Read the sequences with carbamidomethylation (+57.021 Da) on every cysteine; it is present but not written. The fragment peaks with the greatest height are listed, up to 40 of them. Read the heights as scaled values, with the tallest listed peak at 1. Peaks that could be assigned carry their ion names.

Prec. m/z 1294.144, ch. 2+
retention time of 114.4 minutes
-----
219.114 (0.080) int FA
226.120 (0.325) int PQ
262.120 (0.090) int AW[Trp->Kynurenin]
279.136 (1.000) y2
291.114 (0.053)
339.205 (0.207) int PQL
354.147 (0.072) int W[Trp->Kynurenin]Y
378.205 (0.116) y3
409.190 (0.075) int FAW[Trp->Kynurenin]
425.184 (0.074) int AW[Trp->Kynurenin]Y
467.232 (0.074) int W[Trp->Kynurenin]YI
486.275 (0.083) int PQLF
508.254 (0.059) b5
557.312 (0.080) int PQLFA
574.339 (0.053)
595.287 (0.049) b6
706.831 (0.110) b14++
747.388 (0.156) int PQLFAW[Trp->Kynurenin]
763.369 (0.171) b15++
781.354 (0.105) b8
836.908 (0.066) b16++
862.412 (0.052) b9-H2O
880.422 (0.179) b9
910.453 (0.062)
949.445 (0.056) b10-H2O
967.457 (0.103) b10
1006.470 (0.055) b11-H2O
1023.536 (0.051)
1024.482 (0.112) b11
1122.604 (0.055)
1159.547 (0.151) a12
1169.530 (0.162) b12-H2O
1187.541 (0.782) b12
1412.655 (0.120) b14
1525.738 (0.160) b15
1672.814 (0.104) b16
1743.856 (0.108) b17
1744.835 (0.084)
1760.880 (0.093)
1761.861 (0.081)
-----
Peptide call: EALGHSGEVSGYPQLFAW[Trp->Kynurenin]YIVPY
Chance of being right: 85%
Could also be: none
PTMs: oxidation to kynurenine on W18; Formula: C123H171N27O35; Calculated mass: 2586.2431 Da; Bond coverage: 13 of 22

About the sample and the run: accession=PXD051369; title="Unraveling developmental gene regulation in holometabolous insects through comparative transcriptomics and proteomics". The sample comes from Bombyx mori. Experimental condition: material: whole animal; time: egg, freshly laid (white); stage: egg. The protease here was trypsin. Instrument used: Orbitrap Exploris 480. Fragmentation used: HCD.